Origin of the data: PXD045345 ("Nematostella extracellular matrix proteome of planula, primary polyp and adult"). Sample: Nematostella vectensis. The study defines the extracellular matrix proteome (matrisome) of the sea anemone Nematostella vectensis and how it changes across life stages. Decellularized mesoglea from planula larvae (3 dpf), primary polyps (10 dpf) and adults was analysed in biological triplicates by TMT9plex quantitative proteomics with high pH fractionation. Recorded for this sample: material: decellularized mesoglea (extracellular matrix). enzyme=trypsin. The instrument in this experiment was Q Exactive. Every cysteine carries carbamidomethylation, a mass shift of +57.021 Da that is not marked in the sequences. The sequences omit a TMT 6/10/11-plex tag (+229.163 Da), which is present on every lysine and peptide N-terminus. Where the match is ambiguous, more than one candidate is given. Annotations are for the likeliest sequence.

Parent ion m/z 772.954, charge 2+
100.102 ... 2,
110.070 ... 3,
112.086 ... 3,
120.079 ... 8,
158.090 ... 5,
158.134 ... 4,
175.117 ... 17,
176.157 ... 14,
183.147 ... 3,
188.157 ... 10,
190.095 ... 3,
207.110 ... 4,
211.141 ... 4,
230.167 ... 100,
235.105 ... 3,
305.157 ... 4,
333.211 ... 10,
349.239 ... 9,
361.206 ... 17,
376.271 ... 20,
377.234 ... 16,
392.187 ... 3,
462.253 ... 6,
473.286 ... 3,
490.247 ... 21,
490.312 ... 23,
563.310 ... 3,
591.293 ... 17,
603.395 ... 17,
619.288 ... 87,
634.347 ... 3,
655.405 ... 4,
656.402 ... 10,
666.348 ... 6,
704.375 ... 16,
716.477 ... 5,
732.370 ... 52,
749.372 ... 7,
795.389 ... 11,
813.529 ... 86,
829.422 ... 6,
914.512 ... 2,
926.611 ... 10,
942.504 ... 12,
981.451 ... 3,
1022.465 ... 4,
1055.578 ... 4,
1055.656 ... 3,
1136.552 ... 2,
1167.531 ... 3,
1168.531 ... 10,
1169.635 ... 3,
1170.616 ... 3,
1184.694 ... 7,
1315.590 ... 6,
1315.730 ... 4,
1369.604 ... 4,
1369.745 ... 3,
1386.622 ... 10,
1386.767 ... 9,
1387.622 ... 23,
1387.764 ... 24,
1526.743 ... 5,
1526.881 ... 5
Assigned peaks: 376.271 (y1) | 490.312 (y2) | 603.395 (y3) | 716.477 (y4) | 813.529 (y5) | 926.611 (y6) | 1055.656 (y7) | 1184.694 (y8) | 361.206 (b1) | 490.247 (b2) | 619.288 (b3) | 732.370 (b4) | 829.422 (b5) | 942.504 (b6) | 1055.578 (b7) | 1169.635 (b8) | 473.286 (y2-NH3) | 333.211 (a1) | 462.253 (a2) | 591.293 (a3) | 704.375 (a4) | 914.512 (a6) | 183.147 (internal IP-CO) | 211.141 (internal IP) | 230.167 (tag ion)
Assignment: MEEIPLLNK (99%)
Calculated monoisotopic mass: 1543.9049 Da | Intensity explained: 67% | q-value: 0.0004 | Source protein: Eukaryotic translation initiation factor 3 subunit A (v1g190699, A7SK48) | Taxon: Nematostella vectensis